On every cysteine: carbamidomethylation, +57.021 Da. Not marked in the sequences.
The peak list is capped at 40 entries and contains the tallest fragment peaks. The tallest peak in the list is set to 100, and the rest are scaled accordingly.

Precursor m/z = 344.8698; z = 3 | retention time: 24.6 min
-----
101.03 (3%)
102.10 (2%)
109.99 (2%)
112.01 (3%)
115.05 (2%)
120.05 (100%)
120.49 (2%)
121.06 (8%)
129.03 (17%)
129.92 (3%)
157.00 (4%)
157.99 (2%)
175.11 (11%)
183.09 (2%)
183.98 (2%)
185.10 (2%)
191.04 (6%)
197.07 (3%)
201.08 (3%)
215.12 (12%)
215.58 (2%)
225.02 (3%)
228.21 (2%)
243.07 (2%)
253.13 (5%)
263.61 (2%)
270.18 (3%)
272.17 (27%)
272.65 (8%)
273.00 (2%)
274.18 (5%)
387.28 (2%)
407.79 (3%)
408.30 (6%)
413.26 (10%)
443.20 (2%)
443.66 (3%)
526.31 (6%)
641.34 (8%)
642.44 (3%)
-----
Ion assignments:
* 175.11 = y1 +R
* 274.18 = y2 +V
* 272.17 = y4 2+ +IR
* 407.79 = y7 2+ +GVD
* 413.26 = y3-NH3
* 201.08 = b2-H2O
* 191.04 = a2
* 120.05 = immonium F
Best hit: FAGVDIRVR
Match confidence: 99%
Also possible: none close
Explained intensity: 56%
Protein: Small ribosomal subunit protein uS9 (RPS16, P62249)
Residues: 63-71
Taxon: Homo sapiens
Observed mass: 1031.588 Da
Order taken from the database: F1-A2, G3-D5, I6-R7

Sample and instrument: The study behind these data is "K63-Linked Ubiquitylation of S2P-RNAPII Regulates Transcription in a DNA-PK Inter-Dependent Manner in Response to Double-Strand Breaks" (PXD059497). Derived from Homo sapiens. Conditions of this sample: strain: U2OS; material: cell lysate immunoprecipitate; treatment: neocarzinostatin; time: 30 min; antibody: S2P-RNAPII; extract: immunoprecipitation, on-bead digestion. Cleavage enzyme: trypsin. Tandem mass spectra were obtained on Orbitrap Fusion Lumos by means of HCD fragmentation. Fragments were measured at unit resolution, so match them within 0.5 m/z.